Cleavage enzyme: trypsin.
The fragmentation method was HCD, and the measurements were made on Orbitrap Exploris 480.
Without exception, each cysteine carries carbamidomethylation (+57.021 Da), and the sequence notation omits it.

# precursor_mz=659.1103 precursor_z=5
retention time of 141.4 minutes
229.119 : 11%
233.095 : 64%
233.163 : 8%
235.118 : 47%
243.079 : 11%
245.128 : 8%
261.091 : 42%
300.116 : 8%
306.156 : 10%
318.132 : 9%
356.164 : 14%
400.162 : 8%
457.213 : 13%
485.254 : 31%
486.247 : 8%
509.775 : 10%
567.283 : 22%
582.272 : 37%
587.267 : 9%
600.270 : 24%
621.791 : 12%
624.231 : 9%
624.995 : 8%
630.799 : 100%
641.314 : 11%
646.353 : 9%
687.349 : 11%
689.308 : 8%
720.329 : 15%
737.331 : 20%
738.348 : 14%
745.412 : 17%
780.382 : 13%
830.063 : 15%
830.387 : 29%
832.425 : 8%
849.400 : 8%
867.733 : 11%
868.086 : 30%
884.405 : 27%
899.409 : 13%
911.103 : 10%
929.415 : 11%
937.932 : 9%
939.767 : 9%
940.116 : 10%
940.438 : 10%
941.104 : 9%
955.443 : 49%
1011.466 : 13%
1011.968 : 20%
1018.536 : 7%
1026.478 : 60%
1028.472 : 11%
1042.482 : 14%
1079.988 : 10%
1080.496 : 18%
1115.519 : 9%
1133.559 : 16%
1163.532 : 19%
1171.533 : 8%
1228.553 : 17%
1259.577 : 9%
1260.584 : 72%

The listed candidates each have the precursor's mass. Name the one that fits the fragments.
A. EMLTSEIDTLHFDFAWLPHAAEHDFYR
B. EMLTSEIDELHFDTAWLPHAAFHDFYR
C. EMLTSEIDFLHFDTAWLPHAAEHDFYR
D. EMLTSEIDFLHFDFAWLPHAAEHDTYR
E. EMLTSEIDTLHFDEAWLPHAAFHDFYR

E fits best. How many b and y ions match? 13 for A, 16 for B, 8 for C, 4 for D and 21 for E.

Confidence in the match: 0.99
Annotation: 485.25 -> y3 | 600.27 -> y4 | 737.33 -> y5 | 884.41 -> y6 | 955.44 -> y7 | 1026.48 -> y8 | 1163.53 -> y9 | 582.27 -> y9 2+ | 1260.58 -> y10 | 630.80 -> y10 2+ | 687.35 -> y11 2+ | 780.38 -> y12 2+ | 937.93 -> y15 2+ | 1011.47 -> y16 2+ | 1079.99 -> y17 2+ | 720.33 -> y17 3+ | 830.06 -> y20 3+ | 867.73 -> y21 3+ | 939.77 -> y23 3+ | 261.09 -> b2 | 1133.56 -> b10 | 621.79 -> y10-H2O 2+ | 929.42 -> y15-NH3 2+ | 243.08 -> b2-H2O | 356.16 -> b3-H2O | 457.21 -> b4-H2O | 1115.52 -> b10-H2O | 233.10 -> a2 | 229.12 -> internal ID | 235.12 -> internal PH | 306.16 -> internal PHA | 400.16 -> internal HFD | 1011.97 -> y16 2+ 13C | 1080.50 -> y17 2+ 13C